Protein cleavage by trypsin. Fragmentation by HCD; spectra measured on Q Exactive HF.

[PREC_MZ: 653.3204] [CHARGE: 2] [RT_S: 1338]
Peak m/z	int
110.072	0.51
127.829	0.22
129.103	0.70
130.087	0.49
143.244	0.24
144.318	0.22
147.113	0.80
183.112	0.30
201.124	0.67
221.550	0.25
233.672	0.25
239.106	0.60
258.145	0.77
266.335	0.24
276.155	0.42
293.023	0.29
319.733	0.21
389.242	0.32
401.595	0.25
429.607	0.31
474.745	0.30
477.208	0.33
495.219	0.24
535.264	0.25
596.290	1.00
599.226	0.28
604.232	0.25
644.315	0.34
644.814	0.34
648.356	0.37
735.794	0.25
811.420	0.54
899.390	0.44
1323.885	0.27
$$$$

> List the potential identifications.
EVEHYGTTIEK (confident)

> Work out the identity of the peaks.
110.072 -> imm H, 129.103 -> y1-H2O, 130.087 -> y1-NH3, 147.113 -> y1, 201.124 -> a2, 258.145 -> y2-H2O, 276.155 -> y2, 389.242 -> y3, 474.745 -> y8++, 477.208 -> b4-H2O, 495.219 -> b4, 644.315 -> p-H2O++, 644.814 -> p-NH3++, 648.356 -> y6, 811.420 -> y7, 899.390 -> b8-H2O

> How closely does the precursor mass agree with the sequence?
Error +1.1 ppm vs. calculated m/z 653.3197.

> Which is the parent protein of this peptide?
Lipoxygenase 6, chloroplastic (LOX6, Q9CAG3, Arabidopsis thaliana), residues 464 to 474; number of other genes with the same peptide: 3.